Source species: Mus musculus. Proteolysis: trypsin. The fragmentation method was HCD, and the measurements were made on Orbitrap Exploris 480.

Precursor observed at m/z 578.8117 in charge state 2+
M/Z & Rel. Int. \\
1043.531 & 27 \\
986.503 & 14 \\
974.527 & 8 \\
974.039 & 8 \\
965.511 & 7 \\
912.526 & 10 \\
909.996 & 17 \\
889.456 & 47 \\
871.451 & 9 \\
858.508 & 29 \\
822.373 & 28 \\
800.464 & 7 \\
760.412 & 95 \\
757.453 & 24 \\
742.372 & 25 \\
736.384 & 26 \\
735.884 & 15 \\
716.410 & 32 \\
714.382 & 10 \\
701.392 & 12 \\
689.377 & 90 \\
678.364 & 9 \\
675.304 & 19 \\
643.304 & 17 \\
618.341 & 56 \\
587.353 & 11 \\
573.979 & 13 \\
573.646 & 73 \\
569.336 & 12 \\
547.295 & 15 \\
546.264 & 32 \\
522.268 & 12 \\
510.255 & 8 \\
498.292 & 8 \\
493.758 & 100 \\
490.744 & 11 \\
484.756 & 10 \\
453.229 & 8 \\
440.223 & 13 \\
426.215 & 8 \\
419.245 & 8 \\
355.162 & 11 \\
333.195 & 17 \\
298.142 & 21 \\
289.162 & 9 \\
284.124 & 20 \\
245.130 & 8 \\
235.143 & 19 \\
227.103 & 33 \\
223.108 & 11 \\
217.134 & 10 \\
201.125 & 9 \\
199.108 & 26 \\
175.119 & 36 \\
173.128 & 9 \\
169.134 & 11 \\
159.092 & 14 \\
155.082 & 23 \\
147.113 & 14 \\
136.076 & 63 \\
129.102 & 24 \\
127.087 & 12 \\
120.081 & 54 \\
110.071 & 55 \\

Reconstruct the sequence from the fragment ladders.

A precursor at m/z 578.8117 with charge 2+ means a neutral mass of 1155.609 Da.

Stepping through the y ions from the C-terminus, beginning from water plus a proton (19.018):
y1 175.119: +156.101 = R
y3 419.245: +244.126 = a mass that would fit F + P, or L/I + M
y5 618.341: +199.096 = a mass that would fit A + Q
y6 689.377: +71.036 = A
y7 760.412: +71.035 = A
y8 889.456: +129.044 = E
y9 986.503: +97.047 = P
y10 1043.531: +57.028 = G
From the last y ion to the intact peptide (MH+): 113.09 = L/I

That gives LGPEAA<gap 199.096><gap 244.126>R; these steps do not settle the rest. L = Leu or Ile.

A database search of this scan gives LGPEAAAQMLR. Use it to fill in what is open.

199.096 Da is AQ, whose residues add up to 199.096.
244.126 Da is ML, whose residues add up to 244.125.
Whole peptide: calculated 1155.607 Da, measured 1155.609.

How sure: near certain
Matched peaks:
y1: 175.119
y3: 419.245
y5: 618.341
y6: 689.377
y7: 760.412
y8: 889.456
y9: 986.503
y9^2+: 493.758
y10: 1043.531
y10^2+: 522.268
y8-H2O: 871.451
y9-H2O^2+: 484.756
int GPE: 284.124
int PEA: 298.142
int GPEA: 355.162
Likely also present: LRDEEVHTGLGELLR, 3+, precursor 579.65. Ions: y5 587.353, b5 643.304, b6 742.372, y7 757.453, y8 858.508